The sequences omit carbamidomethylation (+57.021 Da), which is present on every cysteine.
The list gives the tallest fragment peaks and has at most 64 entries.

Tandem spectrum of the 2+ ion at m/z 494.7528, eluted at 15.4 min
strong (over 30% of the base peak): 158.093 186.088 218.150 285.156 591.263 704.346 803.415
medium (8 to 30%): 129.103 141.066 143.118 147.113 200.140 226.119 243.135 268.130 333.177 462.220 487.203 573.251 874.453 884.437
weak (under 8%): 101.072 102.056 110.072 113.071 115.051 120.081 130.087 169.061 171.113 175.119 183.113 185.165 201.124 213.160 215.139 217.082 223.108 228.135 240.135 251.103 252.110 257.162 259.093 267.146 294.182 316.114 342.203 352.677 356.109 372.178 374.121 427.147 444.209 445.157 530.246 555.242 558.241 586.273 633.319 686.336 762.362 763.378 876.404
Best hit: NAVLEEDAK (firm)
Molecular formula: C41H69N11O17
Calculated monoisotopic mass: 987.4873 Da
Matched intensity: 82%
Bond coverage: 8 of 8
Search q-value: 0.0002
Source protein: Major antigen-like (LOC116302485, A0A6P8ILG1)
Location: 698-706
Measured neutral mass: 987.491 Da
Residues the ladder does not order: none
Annotated peaks: y1 +K 147.113, y2 +A 218.150, y3 +D 333.177, y4 +E 462.220, y5 +E 591.263, y6 +L 704.346, y6^2 352.677, y7 +V 803.415, y8 +A 874.453, b2 +NA 186.088, b3 +V 285.156, y1-18 129.103, y1-17 130.087, y2-18 200.140, y2-17 201.124, y4-18 444.209, y5-18 573.251, y6-18 686.336, b2-17 169.061, b3-18 267.146, b3-17 268.130, a2 158.093, a3 257.162, internal AV-28 143.118, internal AV 171.113, internal VL-28 185.165, internal VL 213.160, internal LE-28 215.139, internal LE 243.135, internal EE 259.093, internal EDA 316.114, internal VLE 342.203, internal EED-18 356.109, internal LEE 372.178, internal EED 374.121, internal EEDA 445.157, internal LEED 487.203, immonium E 102.056

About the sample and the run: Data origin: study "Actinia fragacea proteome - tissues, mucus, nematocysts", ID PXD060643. Source species: Actinia fragacea. Sample details: extract: SDT buffer protein extract, trypsin digest. The protease here was trypsin. Precursors were fragmented using HCD; instrument: Q Exactive HF.